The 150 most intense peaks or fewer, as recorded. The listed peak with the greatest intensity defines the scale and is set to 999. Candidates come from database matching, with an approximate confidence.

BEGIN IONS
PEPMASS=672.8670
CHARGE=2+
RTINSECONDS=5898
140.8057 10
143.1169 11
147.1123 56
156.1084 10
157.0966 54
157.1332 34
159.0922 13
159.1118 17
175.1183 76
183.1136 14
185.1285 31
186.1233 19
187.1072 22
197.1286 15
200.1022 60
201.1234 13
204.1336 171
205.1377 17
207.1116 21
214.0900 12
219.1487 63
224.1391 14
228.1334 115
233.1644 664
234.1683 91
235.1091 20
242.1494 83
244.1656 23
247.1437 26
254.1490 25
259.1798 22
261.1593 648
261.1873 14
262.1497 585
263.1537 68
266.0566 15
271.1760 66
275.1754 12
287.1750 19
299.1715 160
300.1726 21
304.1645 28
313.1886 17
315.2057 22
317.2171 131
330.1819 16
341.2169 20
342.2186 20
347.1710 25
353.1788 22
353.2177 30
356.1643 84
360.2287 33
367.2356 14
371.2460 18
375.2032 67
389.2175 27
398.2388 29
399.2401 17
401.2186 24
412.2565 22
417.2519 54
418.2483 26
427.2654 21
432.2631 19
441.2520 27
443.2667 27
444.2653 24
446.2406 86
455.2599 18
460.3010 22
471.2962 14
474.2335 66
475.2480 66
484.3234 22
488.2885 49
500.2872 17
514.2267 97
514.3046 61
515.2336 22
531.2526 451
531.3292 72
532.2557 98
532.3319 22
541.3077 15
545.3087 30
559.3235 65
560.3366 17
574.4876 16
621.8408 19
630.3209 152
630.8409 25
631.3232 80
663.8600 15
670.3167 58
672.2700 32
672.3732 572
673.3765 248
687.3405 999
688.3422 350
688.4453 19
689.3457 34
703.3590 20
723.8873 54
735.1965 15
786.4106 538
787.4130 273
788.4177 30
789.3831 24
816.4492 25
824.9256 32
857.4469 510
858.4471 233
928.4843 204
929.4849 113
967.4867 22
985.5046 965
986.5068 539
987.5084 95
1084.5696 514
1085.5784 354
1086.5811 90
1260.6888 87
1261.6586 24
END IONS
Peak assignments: y(1) = 175.1183 | y(2) = 262.1497 | y(4) = 474.2335 | y(5) = 531.2526 | y(6) = 630.3209 | y(7) = 687.3405 | y(8) = 786.4106 | y(9) = 857.4469 | y(10) = 928.4843 | y(11) = 985.5046 | y(12) = 1084.5696 | b(2) = 261.1593 | b(3) = 360.2287 | b(4) = 417.2519 | b(5) = 488.2885 | b(6) = 559.3235 | y(5)-17 = 514.2267 | y(7)-17 = 670.3167 | y(11)-18 = 967.4867 | b(6)-18 = 541.3077 | a(2) = 233.1644 | a(6) = 531.3292 | p-18(2+) = 663.8600 | VG internal = 157.0966 | GAA internal = 200.1022 | FV-28 internal = 219.1487 | VGA internal = 228.1334 | AAV internal = 242.1494 | FV internal = 247.1437 | VGP internal = 254.1490 | VGAA internal = 299.1715 | FVG internal = 304.1645 | VGVG internal = 313.1886 | FVGA internal = 375.2032 | a(2) isotope = 234.1683 | y(2) isotope = 263.1537 | VGAA internal isotope = 300.1726 | y(5)-17 isotope = 515.2336 | y(5) isotope = 532.2557 | a(6) isotope = 532.3319 | y(6) isotope = 631.3232 | y(7) isotope = 688.3422 | y(7) 2nd isotope = 689.3457 | y(8) isotope = 787.4130 | y(8) 2nd isotope = 788.4177 | y(9) isotope = 858.4471 | y(10) isotope = 929.4849 | y(11) isotope = 986.5068 | y(11) 2nd isotope = 987.5084 | y(12) isotope = 1085.5784 | y(12) 2nd isotope = 1086.5811
Peptide call: LFVGAAVGVGPDSR, probability 99%
Elemental formula: C60H97N17O18
Mass error: -0.2 ppm
Backbone bonds with an ion: 11 of 13
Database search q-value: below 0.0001
Organism: Bdellovibrio bacteriovorus
Observed mass: 1343.719 Da

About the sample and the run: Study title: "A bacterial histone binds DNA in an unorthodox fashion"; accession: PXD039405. Sample details: organism: Bdellovibrio bacteriovorus; material: cells; extract: whole cell extract; method: Q Exactive, HCD, 120 min gradient. The peptides result from digestion with trypsin. Fragmentation was done with HCD.